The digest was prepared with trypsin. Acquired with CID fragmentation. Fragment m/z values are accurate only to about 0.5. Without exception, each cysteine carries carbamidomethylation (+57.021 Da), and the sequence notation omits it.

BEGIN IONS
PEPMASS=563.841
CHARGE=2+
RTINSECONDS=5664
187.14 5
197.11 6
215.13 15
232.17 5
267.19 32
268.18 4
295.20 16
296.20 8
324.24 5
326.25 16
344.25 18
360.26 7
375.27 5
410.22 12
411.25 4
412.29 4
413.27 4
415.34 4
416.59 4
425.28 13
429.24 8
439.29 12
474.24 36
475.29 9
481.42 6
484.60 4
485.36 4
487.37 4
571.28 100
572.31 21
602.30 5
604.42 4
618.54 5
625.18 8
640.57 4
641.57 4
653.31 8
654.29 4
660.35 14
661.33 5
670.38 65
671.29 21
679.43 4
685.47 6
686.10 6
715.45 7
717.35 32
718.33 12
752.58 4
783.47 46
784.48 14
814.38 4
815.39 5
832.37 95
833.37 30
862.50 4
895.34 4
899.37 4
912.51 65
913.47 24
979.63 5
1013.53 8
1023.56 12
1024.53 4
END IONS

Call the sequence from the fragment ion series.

The precursor sits at m/z 563.841 with charge 2+, so the neutral mass is 1125.667 Da.

y ladder from the C-terminus, baseline water + proton = 19.018:
y? 375.27: +356.25 = residues left unassigned
y? 474.24: +98.97 = V
y? 571.28: +97.04 = P
y? 670.38: +99.10 = V
y? 783.47: +113.09 = L/I
y? 912.51: +129.04 = E
y? 1013.53: +101.02 = T
Difference between MH+ and the last y ion: 113.14 = L/I

b ions read from the N-terminal end; the starting point is a proton (1.007):
b2 215.13: +214.12 = tentatively D + V, or L/I + T, order unknown
b3 344.25: +129.12 = E
b? 653.31: +309.06 = residues left unassigned

So far the sequence reads LTELVPV(356.25 Da), with masses in place of the unread parts. Each L may be isoleucine.

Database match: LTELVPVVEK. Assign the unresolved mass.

The gap of 356.25 is VEK, calculated 356.206.
Peptide mass: 1125.665 Da (calculated).

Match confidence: 0.99
Assignments: 375.27 -> y3; 474.24 -> y4; 571.28 -> y5; 670.38 -> y6; 783.47 -> y7; 912.51 -> y8; 1013.53 -> y9; 215.13 -> b2; 344.25 -> b3; 653.31 -> b6; 197.11 -> b2-H2O; 326.25 -> b3-H2O; 439.29 -> b4-H2O; 187.14 -> a2; 429.24 -> a4; 475.29 -> y4 13C; 572.31 -> y5 13C; 654.29 -> b6 13C; 671.29 -> y6 13C; 784.48 -> y7 13C; 913.47 -> y8 13C